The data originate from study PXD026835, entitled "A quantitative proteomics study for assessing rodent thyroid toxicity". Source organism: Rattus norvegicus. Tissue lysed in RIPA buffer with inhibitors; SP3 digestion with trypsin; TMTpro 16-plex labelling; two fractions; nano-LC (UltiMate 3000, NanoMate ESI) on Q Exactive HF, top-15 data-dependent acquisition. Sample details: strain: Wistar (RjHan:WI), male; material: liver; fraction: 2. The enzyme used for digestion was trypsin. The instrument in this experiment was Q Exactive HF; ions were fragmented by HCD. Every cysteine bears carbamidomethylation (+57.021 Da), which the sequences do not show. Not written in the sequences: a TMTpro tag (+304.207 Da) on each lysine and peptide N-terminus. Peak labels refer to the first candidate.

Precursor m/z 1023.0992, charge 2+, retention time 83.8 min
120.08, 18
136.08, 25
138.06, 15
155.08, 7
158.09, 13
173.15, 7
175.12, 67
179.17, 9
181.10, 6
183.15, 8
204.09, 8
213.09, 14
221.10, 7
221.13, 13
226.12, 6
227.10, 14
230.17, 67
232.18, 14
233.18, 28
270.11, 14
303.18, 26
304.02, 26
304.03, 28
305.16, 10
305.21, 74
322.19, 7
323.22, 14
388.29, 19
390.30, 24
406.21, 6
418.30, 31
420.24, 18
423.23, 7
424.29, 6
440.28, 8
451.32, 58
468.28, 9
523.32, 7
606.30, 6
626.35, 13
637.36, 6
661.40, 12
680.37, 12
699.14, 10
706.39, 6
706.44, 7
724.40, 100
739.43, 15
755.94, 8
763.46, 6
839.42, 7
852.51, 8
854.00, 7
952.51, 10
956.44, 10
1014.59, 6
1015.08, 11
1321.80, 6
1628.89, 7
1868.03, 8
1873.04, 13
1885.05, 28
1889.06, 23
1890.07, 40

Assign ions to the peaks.
175.12: y1, 322.19: y2, 423.23: y3, 637.36: y5, 724.40: y6, 839.42: y7, 952.51: y8, 418.30: b1, 1321.80: b6, 661.40: b6 2+, 158.09: y1-NH3, 305.16: y2-NH3, 406.21: y3-NH3, 706.39: y6-H2O, 854.00: b10-NH3 2+, 390.30: a1, 1014.59: p-NH3 2+, 120.08: imm(F), 305.21: intact tag

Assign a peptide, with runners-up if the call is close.
IKNEIDSTLTFR
Conf.: near certain
Lower-ranked matches: none found

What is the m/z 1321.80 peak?
m/z 1321.80 corresponds to b6, i.e. the first 6 residues (IKNEID), charge 1+.